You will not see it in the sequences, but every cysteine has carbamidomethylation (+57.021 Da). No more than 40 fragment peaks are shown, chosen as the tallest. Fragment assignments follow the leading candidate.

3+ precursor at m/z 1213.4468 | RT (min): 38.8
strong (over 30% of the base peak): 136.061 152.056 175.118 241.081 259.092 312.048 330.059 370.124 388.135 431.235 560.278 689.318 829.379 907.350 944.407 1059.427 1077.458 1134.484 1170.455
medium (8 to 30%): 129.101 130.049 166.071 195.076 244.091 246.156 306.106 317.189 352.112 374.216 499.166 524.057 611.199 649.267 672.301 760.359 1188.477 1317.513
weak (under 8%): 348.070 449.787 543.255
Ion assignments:
| m/z | ion |
|---|---|
| 175.118 | y1 |
| 195.076 | b2-NH3 |
| 241.081 | internal EE-H2O |
| 244.091 | internal GGE |
| 246.156 | y2 |
| 259.092 | internal EE |
| 317.189 | y3 |
| 370.124 | internal EEE-H2O |
| 374.216 | y4 |
| 388.135 | internal EEE |
| 431.235 | y5 |
| 543.255 | y6-NH3 |
| 560.278 | y6 |
| 649.267 | b6 |
| 672.301 | y7-NH3 |
| 689.318 | y7 |
| 760.359 | y8 |
| 829.379 | y9-H3PO4 |
| 907.350 | b8 |
| 944.407 | y10-H3PO4 |
| 1059.427 | y11-H3PO4 |
| 1077.458 | b10 |
| 1134.484 | b11 |
| 1188.477 | y12-H3PO4 |
| 1317.513 | y13-H3PO4 |
Assignment: NPQHGDEEGLGGEEEEEEEEEEDDS(+79.97)AEEGGAAR
Confidence: 0.99
Modifications: phosphorylation on S25; Monoisotopic mass: 3637.3245 Da; Precursor mass error: -1.6 ppm; Explained intensity: 71%; Bond coverage: 12 of 32; Source protein: Lysine-specific demethylase 2A (Kdm2a, P59997); Location: 844-876; Species: Mus musculus; Observed mass: 3637.319 Da; Stretches of unproven order: N1-D6, G9-L10, G12-S25

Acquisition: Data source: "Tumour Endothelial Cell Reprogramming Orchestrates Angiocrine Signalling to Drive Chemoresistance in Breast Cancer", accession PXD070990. The sample originates from Mus musculus. Experimental condition: strain: MMTV-PyMT tumour-derived cancer cells; material: cultured tumour epithelial cells; time: 2 days; extract: phosphopeptides (TiO2 enrichment). Protein digestion was performed with trypsin. Spectra from Q Exactive.